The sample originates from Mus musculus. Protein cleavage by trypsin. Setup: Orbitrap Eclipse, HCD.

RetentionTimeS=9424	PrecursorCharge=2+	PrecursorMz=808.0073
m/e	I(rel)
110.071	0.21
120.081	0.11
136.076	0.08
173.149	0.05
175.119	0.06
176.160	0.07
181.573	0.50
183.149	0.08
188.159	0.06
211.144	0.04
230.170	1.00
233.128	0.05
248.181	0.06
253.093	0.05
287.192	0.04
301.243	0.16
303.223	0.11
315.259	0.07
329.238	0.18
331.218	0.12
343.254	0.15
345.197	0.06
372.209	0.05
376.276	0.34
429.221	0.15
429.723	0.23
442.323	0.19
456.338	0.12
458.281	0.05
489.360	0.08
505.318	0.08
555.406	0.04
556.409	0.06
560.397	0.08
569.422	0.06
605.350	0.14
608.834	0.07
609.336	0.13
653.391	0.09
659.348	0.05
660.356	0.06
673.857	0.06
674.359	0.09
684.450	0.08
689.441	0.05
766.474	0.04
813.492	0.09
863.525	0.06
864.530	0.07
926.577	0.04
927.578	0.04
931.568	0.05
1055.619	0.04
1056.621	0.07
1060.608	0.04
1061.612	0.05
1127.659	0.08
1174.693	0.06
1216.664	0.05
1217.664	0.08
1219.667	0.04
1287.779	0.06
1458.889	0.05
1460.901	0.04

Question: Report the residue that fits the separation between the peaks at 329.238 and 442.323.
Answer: gap=113.085; residue=leucine or isoleucine (L/I); residue mass=113.084

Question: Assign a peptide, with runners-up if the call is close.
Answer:
1) [+229.1629]-VLLEELEALK[+229.1629] (99%)

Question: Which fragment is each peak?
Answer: intact tag (230.170) | a1 (301.243) | b1 (329.238) | y1 (376.276) | b2 (442.323) | y2 (489.360) | b3 (555.406) | y3 (560.397) | b4 (684.450) | y4 (689.441) | b5 (813.492) | b6 (926.577) | b6 iso1 (927.578) | y6 (931.568) | b7 (1055.619) | y7 (1060.608) | y7 iso1 (1061.612)

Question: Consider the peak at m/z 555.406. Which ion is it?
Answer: Ion b3 is the peak at m/z 555.406: the first 3 residues (VLL), charge 1+.

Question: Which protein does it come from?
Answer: A-kinase anchor protein 9 (Akap9, Q70FJ1), residues 1616 to 1625.